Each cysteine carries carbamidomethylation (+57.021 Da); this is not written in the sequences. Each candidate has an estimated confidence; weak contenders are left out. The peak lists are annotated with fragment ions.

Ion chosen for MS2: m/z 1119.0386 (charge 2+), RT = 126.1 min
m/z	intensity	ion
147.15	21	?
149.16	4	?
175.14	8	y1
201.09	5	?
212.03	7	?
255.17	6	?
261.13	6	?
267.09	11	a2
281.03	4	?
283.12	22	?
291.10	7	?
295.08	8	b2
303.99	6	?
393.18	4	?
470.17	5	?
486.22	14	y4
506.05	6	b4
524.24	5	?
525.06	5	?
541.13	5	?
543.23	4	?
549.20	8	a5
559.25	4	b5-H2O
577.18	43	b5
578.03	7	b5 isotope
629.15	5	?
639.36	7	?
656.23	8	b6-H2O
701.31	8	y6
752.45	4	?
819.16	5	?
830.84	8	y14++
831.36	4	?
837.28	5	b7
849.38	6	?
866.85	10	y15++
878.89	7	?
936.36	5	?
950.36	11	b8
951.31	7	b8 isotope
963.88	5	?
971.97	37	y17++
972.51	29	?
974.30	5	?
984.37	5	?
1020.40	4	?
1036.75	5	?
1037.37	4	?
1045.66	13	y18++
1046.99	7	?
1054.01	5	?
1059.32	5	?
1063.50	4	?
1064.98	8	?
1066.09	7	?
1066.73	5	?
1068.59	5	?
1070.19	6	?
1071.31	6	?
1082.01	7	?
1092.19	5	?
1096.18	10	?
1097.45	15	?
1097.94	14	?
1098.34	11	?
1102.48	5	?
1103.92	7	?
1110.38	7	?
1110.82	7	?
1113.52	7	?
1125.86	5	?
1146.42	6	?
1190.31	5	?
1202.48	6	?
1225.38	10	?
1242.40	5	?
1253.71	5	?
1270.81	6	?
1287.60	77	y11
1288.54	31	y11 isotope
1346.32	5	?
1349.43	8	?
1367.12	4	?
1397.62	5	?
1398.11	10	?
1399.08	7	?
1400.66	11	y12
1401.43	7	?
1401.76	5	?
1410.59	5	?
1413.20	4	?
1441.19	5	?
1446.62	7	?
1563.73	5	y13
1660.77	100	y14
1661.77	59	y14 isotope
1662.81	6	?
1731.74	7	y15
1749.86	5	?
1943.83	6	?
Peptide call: M[+15.9949]FPNAPYLPSCLESQPTIR (prob. 0.99)
Elemental formula: C99H153N25O30S2 | Monoisotopic mass: 2236.0657 Da | Error: -1.3 ppm | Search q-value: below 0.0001 | Taxon: Mus musculus | Precursor neutral mass: 2236.063 Da | Order not fixed by the main ion series: P3-N4, P9-E13, S14-Q15, P16-I18

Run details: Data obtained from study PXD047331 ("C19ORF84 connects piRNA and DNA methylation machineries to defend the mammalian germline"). The analysed material came from Mus musculus. Digestion was done with trypsin. Fragmentation by HCD; spectra measured on Orbitrap Fusion Lumos. Fragment masses are of low resolution, good to about 0.5 m/z.